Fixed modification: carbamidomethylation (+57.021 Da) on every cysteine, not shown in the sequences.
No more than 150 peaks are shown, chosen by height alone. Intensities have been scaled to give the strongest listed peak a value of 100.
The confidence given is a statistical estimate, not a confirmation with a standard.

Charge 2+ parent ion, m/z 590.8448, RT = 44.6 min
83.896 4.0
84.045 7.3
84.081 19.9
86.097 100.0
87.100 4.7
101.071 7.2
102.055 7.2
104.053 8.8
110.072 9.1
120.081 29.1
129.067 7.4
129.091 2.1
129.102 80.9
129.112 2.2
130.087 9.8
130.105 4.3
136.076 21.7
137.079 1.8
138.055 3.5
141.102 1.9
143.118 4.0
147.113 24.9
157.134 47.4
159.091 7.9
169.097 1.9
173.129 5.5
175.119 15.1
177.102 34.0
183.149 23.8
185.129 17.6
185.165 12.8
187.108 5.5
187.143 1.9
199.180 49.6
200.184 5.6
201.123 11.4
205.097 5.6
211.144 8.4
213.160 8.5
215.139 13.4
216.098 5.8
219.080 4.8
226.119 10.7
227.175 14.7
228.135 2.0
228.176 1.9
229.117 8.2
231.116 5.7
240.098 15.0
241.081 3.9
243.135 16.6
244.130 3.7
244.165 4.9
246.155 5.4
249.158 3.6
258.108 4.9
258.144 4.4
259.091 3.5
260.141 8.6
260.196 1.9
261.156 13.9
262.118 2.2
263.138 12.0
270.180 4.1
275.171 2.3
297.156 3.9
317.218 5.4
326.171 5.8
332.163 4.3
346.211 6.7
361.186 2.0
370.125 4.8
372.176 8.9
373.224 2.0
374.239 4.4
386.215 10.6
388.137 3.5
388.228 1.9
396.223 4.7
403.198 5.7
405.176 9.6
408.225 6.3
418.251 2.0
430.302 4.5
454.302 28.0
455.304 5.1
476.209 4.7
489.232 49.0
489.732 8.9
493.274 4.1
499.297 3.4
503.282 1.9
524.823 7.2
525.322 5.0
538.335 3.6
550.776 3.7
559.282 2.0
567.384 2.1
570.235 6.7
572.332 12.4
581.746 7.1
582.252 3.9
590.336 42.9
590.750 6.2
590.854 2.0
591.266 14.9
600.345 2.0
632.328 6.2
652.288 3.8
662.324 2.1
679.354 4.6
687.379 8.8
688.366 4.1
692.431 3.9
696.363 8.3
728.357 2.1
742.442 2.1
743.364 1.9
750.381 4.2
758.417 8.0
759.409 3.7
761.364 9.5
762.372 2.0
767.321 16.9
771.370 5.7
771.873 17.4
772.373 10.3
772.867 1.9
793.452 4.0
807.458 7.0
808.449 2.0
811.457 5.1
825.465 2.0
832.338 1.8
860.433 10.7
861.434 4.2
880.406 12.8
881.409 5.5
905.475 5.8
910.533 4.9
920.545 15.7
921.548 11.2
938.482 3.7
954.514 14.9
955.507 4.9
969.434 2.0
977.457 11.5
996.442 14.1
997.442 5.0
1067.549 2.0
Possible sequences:
  MKLDYVLGLK selected as M+1 (90%)
Bond coverage: 8 of 9; Measured neutral mass: 1179.675 Da (M+1 peak); Stretches of unproven order: Y5-V6
Assignments: imm K-NH3 at 84.081 | imm L/I at 86.097 | imm L/I iso1 at 87.100 | imm M at 104.053 | y1-H2O at 129.102 | y1-NH3 at 130.087 | y1-H2O iso1 at 130.105 | imm Y at 136.076 | imm Y iso1 at 137.079 | y1 at 147.113 | b2 at 260.141 | y2 at 260.196 | y3 at 317.218 | b3 at 373.224 | y4 at 430.302 | y9++ at 524.823 | y9++ iso1 at 525.322 | y6 at 692.431 | b6 at 750.381 | y7 at 807.458 | y8 at 920.545 | y8 iso1 at 921.548

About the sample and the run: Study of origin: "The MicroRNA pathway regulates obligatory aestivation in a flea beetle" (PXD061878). The specimen is from Psylliodes chrysocephalus. The sample: material: whole body, adult females (pool of 4). Proteolysis was carried out with trypsin. Which instrument and fragmentation? Q Exactive and HCD.